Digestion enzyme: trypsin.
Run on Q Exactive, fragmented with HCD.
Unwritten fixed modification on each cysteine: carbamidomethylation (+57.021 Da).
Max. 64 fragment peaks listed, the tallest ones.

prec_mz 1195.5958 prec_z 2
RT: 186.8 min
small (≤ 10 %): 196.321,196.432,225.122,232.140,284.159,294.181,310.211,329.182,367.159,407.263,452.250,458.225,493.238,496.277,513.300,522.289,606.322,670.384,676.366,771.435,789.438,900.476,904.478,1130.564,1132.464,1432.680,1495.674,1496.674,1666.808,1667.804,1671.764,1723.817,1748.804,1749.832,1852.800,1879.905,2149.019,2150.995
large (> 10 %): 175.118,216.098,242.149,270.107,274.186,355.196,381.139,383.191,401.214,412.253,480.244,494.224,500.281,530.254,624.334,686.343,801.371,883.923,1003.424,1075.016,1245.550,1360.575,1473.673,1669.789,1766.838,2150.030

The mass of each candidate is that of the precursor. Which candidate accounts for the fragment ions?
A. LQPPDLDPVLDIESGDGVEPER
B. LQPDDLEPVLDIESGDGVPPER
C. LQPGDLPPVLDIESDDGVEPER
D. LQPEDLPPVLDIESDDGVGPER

C

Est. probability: 99%
Matched peaks: 175.12: y1, 225.12: b2-NH3, 242.15: b2, 270.11: PGD internal, 294.18: PPV internal, 310.21: PVL internal, 383.19: PGDL internal, 401.21: y3, 407.26: LPPV internal, 480.24: PGDLP internal, 493.24: b5-H2O, 494.22: b5-NH3, 522.29: PPVLD internal, 530.25: y4, 606.32: b6-H2O, 624.33: b6, 686.34: y6, 801.37: y7, 883.92: y16²⁺, 900.48: b9-NH3, 1003.42: y9, 1075.02: y20²⁺, 1132.46: y10, 1245.55: y11, 1360.58: y12, 1473.67: y13, 1669.79: y15, 1766.84: y16, 1879.91: y17, 2149.02: y20, 2150.03: y20 M+1